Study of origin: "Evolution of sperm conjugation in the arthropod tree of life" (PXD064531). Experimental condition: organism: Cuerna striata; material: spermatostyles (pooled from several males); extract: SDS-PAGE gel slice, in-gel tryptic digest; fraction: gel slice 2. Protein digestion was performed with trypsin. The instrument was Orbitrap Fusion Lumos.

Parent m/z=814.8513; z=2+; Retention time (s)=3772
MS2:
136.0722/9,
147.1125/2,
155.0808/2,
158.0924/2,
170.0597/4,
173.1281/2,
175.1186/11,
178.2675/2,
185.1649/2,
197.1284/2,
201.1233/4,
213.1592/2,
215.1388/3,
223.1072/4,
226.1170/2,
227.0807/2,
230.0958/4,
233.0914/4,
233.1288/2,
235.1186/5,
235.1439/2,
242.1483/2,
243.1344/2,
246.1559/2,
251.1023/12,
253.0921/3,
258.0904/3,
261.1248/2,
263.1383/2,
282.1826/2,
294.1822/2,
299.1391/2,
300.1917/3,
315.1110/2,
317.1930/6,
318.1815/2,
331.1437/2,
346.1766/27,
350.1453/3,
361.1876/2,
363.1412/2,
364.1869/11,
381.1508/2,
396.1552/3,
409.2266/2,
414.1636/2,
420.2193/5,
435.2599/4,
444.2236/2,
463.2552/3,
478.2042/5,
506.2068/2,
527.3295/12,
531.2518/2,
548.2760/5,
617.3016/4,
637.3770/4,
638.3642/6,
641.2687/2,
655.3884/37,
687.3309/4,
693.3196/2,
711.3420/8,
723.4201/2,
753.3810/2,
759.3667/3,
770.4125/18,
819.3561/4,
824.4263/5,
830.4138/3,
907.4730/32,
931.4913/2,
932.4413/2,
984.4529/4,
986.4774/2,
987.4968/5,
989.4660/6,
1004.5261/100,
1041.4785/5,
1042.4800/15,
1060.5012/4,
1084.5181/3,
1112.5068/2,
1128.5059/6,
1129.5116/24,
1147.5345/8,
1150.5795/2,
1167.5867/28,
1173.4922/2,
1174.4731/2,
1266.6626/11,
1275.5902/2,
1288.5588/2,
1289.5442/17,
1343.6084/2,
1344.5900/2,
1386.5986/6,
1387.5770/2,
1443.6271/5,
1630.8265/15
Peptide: WGPC[Carbamidomethyl]SGC[Carbamidomethyl]LYQSGTR [90%]
Mods: carbamidomethylation on C4 and carbamidomethylation on C7; Molecular formula: C68H101N21O22S2; Bonds covered: 8 of 13; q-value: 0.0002; From protein: ADAMTS/ADAMTS-like Spacer 1 domain-containing protein (g.24317, A0A1B6GH79); Residues: 179-192
Peak assignments: y1-NH3+ 158.0924; y1+ 175.1186; y4+ 420.2193; y5-NH3+ 531.2518; y5+ 548.2760; y6+ 711.3420; y7+ 824.4263; y8+ 984.4529; y9+ 1041.4785; y10+ 1128.5059
Further peaks fit a co-eluting peptide: YSIVYPHDQPLAAR/2 at m/z 815.42, with y2+ 246.1559; b2+ 251.1023; y3+ 317.1930; b3+ 364.1869; b4+ 463.2552; y5+ 527.3295; y6+ 655.3884; y7+ 770.4125; y8+ 907.4730; y9+ 1004.5261; y10+ 1167.5867; y11+ 1266.6626